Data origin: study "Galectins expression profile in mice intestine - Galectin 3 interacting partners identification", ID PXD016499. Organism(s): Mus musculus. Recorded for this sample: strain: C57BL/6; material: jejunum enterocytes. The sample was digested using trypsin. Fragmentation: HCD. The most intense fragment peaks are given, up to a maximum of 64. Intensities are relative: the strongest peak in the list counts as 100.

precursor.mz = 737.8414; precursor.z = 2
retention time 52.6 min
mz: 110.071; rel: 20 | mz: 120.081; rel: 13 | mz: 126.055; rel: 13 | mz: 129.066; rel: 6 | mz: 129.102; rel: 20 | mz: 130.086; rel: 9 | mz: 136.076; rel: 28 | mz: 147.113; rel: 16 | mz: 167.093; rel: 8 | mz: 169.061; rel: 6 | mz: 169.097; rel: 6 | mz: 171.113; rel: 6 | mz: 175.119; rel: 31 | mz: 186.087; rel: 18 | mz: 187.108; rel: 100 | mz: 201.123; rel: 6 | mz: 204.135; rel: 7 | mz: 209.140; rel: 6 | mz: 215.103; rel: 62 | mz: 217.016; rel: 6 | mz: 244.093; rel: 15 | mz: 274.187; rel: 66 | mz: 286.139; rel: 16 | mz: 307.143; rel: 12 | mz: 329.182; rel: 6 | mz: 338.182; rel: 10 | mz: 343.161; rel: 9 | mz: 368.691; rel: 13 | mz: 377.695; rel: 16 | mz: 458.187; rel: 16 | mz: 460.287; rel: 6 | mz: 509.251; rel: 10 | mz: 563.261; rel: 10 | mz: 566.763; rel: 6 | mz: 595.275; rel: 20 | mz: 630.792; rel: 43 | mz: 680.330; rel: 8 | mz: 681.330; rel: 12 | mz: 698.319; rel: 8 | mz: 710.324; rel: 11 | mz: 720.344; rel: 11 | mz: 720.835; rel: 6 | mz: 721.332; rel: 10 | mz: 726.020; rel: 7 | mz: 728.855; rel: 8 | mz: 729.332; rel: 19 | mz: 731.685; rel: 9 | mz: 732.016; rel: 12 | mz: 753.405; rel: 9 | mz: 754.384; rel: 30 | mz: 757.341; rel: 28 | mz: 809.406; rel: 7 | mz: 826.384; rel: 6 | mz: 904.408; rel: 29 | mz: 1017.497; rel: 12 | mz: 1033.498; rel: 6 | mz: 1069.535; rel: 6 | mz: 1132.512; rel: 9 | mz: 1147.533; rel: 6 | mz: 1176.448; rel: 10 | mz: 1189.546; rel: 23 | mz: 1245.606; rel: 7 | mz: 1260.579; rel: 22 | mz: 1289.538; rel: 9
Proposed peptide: DVAGDIFH[Carbamidomethyl]QQC[Carbamidomethyl]K
Estimated confidence: leaning, 75%
Observed mass: 1473.668 Da
Annotation:
mz: 110.071; rel: 20; ann: H immonium | mz: 120.081; rel: 13; ann: F immonium | mz: 126.055; rel: 13; ann: n/a | mz: 129.066; rel: 6; ann: int. AG | mz: 129.102; rel: 20; ann: y1-H2O | mz: 130.086; rel: 9; ann: y1-NH3 | mz: 136.076; rel: 28; ann: n/a | mz: 147.113; rel: 16; ann: y1 | mz: 167.093; rel: 8; ann: n/a | mz: 169.061; rel: 6; ann: n/a | mz: 169.097; rel: 6; ann: n/a | mz: 171.113; rel: 6; ann: int. VA | mz: 175.119; rel: 31; ann: n/a | mz: 186.087; rel: 18; ann: n/a | mz: 187.108; rel: 100; ann: a2 | mz: 201.123; rel: 6; ann: n/a | mz: 204.135; rel: 7; ann: n/a | mz: 209.140; rel: 6; ann: n/a | mz: 215.103; rel: 62; ann: b2 | mz: 217.016; rel: 6; ann: n/a | mz: 244.093; rel: 15; ann: int. AGD | mz: 274.187; rel: 66; ann: n/a | mz: 286.139; rel: 16; ann: b3 | mz: 307.143; rel: 12; ann: y2 | mz: 329.182; rel: 6; ann: n/a | mz: 338.182; rel: 10; ann: n/a | mz: 343.161; rel: 9; ann: b4 | mz: 368.691; rel: 13; ann: n/a | mz: 377.695; rel: 16; ann: n/a | mz: 458.187; rel: 16; ann: b5 | mz: 460.287; rel: 6; ann: n/a | mz: 509.251; rel: 10; ann: y7++ | mz: 563.261; rel: 10; ann: y4 | mz: 566.763; rel: 6; ann: y8++ | mz: 595.275; rel: 20; ann: y9++ | mz: 630.792; rel: 43; ann: y10++ | mz: 680.330; rel: 8; ann: y11++ | mz: 681.330; rel: 12; ann: n/a | mz: 698.319; rel: 8; ann: n/a | mz: 710.324; rel: 11; ann: n/a | mz: 720.344; rel: 11; ann: n/a | mz: 720.835; rel: 6; ann: n/a | mz: 721.332; rel: 10; ann: n/a | mz: 726.020; rel: 7; ann: n/a | mz: 728.855; rel: 8; ann: n/a | mz: 729.332; rel: 19; ann: precursor-NH3++ | mz: 731.685; rel: 9; ann: n/a | mz: 732.016; rel: 12; ann: n/a | mz: 753.405; rel: 9; ann: n/a | mz: 754.384; rel: 30; ann: n/a | mz: 757.341; rel: 28; ann: y5 | mz: 809.406; rel: 7; ann: n/a | mz: 826.384; rel: 6; ann: n/a | mz: 904.408; rel: 29; ann: y6 | mz: 1017.497; rel: 12; ann: y7 | mz: 1033.498; rel: 6; ann: n/a | mz: 1069.535; rel: 6; ann: n/a | mz: 1132.512; rel: 9; ann: y8 | mz: 1147.533; rel: 6; ann: n/a | mz: 1176.448; rel: 10; ann: n/a | mz: 1189.546; rel: 23; ann: y9 | mz: 1245.606; rel: 7; ann: n/a | mz: 1260.579; rel: 22; ann: y10 | mz: 1289.538; rel: 9; ann: n/a